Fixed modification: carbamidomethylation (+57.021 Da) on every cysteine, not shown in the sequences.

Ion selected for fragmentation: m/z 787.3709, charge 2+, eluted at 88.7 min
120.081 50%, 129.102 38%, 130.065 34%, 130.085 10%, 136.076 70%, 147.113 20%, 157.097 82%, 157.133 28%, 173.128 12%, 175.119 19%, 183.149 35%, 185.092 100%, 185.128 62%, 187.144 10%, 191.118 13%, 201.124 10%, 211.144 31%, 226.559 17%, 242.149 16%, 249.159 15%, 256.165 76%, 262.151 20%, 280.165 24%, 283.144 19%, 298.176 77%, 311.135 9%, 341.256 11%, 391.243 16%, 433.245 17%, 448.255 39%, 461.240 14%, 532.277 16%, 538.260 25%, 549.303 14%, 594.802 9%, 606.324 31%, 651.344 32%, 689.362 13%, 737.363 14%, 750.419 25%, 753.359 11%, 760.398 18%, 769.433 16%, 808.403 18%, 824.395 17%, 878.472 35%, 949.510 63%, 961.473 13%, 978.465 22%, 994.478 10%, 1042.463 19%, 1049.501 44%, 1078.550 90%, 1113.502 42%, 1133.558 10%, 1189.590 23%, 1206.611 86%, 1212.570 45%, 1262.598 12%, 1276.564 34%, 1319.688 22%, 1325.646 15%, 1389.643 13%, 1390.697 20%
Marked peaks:
120.08  imm F
129.10  y1-18
130.09  y1-17
136.08  imm Y
147.11  y1
157.10  a2
185.09  b2
280.17  b3-18
298.18  b3
433.25  a4
448.26  y4
461.24  b4
532.28  b5
549.30  y5
606.32  y6
689.36  y7-64
753.36  y7
760.40  y8-64
824.40  y8
978.47  y9-64
1042.46  y9
1049.50  y10-64
1113.50  y10
1212.57  y11-64
1276.56  y11
1325.65  y12-64
1389.64  y12
Putative IDs: {"SPLYAW[Dioxidation]AM[Oxidation]GTGPFK": "90%"}
PTMs: dioxidation on W6 and oxidation on M8; Monoisotopic mass: 1572.7283 Da; Mass error: -0.6 ppm; Share of listed intensity explained: 48%; Bond coverage: 10 of 13; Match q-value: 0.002; Neutral mass: 1572.727 Da; Order not fixed by the main ion series: S1-P2, G11-F13

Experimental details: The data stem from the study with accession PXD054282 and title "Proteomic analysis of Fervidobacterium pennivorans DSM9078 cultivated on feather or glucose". This sample is of Fervidobacterium pennivorans DSM 9078 origin. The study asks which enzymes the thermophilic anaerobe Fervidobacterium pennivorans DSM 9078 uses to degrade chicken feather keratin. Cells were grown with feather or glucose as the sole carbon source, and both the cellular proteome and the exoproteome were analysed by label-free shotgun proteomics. The sample: strain: DSM 9078; genome: CP003260. The protein sample was treated with trypsin for digestion. Spectra from Orbitrap Exploris 480.